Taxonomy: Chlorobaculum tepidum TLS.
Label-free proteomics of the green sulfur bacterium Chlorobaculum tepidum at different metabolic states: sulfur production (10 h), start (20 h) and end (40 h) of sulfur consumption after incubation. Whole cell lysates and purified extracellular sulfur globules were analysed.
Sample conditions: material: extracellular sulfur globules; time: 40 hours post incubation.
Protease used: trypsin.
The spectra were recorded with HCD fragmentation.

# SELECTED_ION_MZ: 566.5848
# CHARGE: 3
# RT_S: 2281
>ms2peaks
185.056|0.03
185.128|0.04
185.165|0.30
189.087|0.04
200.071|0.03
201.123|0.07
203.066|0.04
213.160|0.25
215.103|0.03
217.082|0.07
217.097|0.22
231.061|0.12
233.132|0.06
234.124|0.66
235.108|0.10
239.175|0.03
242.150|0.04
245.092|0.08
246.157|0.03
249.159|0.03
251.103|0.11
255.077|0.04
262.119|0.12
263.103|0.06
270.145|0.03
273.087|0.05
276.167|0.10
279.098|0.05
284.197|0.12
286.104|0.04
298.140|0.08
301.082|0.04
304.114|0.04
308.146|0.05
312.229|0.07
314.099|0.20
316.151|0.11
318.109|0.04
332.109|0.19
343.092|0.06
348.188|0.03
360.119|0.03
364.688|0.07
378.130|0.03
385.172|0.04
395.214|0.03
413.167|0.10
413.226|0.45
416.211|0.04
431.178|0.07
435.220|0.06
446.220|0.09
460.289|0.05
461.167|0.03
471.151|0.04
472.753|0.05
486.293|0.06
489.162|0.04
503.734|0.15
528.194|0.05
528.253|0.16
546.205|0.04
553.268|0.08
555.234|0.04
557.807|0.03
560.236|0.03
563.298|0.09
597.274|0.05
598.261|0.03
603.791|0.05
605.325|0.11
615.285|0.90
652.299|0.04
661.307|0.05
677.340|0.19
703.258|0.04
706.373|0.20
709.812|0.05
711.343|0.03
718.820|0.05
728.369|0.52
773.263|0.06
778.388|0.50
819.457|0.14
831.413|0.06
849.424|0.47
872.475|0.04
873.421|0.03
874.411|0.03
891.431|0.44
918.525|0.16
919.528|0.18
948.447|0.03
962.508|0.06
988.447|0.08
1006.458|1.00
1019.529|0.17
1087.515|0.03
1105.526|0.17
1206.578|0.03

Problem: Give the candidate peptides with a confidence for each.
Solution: {"NFDDTVDYLSDHTR": "secure"}

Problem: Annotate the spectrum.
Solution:
internal SD-18: 185.056
internal DT-28: 189.087
internal TV: 201.123
internal SD: 203.066
internal VD: 215.103
internal DT: 217.082
internal DD: 231.061
a2: 234.124
internal FD-28: 235.108
b2-17: 245.092
internal DY-28: 251.103
b2: 262.119
internal FD: 263.103
y2: 276.167
internal DY: 279.098
internal DTV-18: 298.140
y5^2: 308.146
internal DDT-18: 314.099
internal DTV: 316.151
internal DDT: 332.109
b3-17: 360.119
y6^2: 364.688
internal FDD: 378.130
y3-18: 395.214
y3: 413.226
internal DDTV: 431.178
y7^2: 446.220
y8^2: 503.734
y4: 528.253
y9^2: 553.268
y5-18: 597.274
y5-17: 598.261
y10^2: 603.791
y5: 615.285
y11-18^2: 652.299
y11^2: 661.307
y12-18^2: 709.812
y6-17: 711.343
y12^2: 718.820
y6: 728.369
y7-18: 873.421
y7-17: 874.411
y7: 891.431
y8-18: 988.447
y8: 1006.458
y9-18: 1087.515
y9: 1105.526
y10: 1206.578

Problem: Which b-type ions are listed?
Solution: b2.